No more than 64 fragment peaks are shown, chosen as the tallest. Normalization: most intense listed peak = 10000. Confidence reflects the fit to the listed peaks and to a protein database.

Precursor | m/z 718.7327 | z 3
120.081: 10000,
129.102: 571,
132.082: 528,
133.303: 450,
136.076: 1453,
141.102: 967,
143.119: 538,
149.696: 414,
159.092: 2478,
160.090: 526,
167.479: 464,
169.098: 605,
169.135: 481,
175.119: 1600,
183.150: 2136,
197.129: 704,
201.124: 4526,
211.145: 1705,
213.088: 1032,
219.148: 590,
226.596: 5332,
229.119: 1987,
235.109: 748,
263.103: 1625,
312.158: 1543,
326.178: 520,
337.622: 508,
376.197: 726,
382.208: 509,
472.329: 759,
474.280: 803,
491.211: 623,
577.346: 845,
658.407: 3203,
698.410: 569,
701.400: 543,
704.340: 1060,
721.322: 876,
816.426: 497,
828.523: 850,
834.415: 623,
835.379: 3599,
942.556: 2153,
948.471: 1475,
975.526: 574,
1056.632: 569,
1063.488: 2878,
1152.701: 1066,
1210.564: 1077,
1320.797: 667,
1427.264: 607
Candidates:
  FDFPDVLPAPLNGIWAILR (confidence 99%)
Modifications: none; Chemical formula: C105H156N24O25; Share of listed intensity explained: 40%
Assignments:
120.081: 10000 imm F,
129.102: 571 unknown,
132.082: 528 unknown,
133.303: 450 unknown,
136.076: 1453 unknown,
141.102: 967 unknown,
143.119: 538 unknown,
149.696: 414 unknown,
159.092: 2478 imm W,
160.090: 526 unknown,
167.479: 464 unknown,
169.098: 605 unknown,
169.135: 481 unknown,
175.119: 1600 y(1),
183.150: 2136 unknown,
197.129: 704 unknown,
201.124: 4526 unknown,
211.145: 1705 unknown,
213.088: 1032 unknown,
219.148: 590 unknown,
226.596: 5332 unknown,
229.119: 1987 unknown,
235.109: 748 a(2),
263.103: 1625 b(2),
312.158: 1543 int(PDV),
326.178: 520 unknown,
337.622: 508 unknown,
376.197: 726 unknown,
382.208: 509 int(PLNG),
472.329: 759 y(4),
474.280: 803 unknown,
491.211: 623 unknown,
577.346: 845 unknown,
658.407: 3203 y(5),
698.410: 569 unknown,
701.400: 543 unknown,
704.340: 1060 unknown,
721.322: 876 b(6),
816.426: 497 unknown,
828.523: 850 y(7),
834.415: 623 b(7),
835.379: 3599 unknown,
942.556: 2153 y(8),
948.471: 1475 unknown,
975.526: 574 unknown,
1056.632: 569 unknown,
1063.488: 2878 unknown,
1152.701: 1066 y(10),
1210.564: 1077 unknown,
1320.797: 667 y(12),
1427.264: 607 unknown

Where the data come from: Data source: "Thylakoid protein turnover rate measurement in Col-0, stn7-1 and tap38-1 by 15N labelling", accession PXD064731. Biological source: Arabidopsis thaliana. Sample conditions: strain: Col-0; genotype: wild type; treatment: 15N metabolic labelling. The protease here was trypsin. The mass spectrometer used was Orbitrap Exploris 240, with HCD as the fragmentation method.